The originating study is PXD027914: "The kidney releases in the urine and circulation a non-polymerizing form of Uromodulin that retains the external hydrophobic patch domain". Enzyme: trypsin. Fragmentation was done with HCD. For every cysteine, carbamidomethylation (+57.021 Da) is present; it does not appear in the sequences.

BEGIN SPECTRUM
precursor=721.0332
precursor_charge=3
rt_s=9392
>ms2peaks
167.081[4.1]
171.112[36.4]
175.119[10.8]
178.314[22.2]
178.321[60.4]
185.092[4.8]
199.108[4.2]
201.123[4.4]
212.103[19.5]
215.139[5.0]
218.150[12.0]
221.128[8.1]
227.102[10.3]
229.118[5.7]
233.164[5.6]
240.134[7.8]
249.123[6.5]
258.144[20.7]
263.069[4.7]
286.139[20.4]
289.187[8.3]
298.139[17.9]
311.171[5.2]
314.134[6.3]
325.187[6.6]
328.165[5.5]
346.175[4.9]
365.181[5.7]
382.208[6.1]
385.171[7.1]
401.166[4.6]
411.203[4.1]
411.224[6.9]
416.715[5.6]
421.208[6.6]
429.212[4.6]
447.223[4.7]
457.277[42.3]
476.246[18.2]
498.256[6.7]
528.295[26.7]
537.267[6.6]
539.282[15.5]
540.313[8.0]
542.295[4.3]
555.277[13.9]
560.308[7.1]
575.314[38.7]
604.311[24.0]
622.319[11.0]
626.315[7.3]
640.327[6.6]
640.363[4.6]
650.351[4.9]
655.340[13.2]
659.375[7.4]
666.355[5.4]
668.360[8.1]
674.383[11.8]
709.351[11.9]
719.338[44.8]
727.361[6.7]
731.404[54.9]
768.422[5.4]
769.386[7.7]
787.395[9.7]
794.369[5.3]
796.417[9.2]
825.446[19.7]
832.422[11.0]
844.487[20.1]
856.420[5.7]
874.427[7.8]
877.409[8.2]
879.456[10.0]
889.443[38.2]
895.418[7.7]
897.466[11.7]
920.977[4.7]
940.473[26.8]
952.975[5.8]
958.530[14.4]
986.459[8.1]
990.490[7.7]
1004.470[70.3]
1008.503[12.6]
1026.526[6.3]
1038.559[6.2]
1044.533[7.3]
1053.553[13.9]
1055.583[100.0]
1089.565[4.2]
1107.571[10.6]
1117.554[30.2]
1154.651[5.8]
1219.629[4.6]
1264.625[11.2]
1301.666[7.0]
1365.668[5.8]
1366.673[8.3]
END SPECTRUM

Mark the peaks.
  171.112 b2
  201.123 y2-NH3
  218.150 y2
  240.134 b3-H2O
  258.144 b3
  289.187 y3
  298.139 internal-PEA
  311.171 internal-PAAA
  314.134 internal-SPE
  385.171 internal-SPEA
  401.166 internal-DGLD
  411.224 internal-PEAL
  416.715 y8++
  457.277 y5
  537.267 b6-H2O
  539.282 internal-PEALQ
  540.313 y6-CH4SO
  555.277 b6
  604.311 y6
  640.327 internal-PEALQT
  640.363 a7
  650.351 b7-H2O
  655.340 y7-CH4SO
  668.360 b7
  719.338 y7
  768.422 a8
  796.417 b8
  825.446 y9-CH4SO
  832.422 y8
  879.456 b9-H2O
  889.443 y9
  897.466 b9
  940.473 y10-CH4SO
  986.459 y10-H2O
  1004.470 y10
  1026.526 b10-H2O
  1044.533 b10
  1053.553 y11-CH4SO
  1117.554 y11
  1264.625 y12
  1301.666 y13-CH4SO
  1365.668 y13
  1366.673 y13 isotope

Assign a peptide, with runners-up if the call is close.
1. GISPEALQTFIDGLDM(+15.99)PAAAK (confident, 99%)
Probably mixed in: VADYPFTTLVPNLGVVSVDR, 3+, precursor 721.39. Ions: y1 175.119, b3 286.139, y4 476.246, y5 575.314, y6 674.383, y7 731.404, b7 794.369, y8 844.487, b8 895.418, y9 958.530, b9 1008.503, y10 1055.583, b10 1107.571, y11 1154.651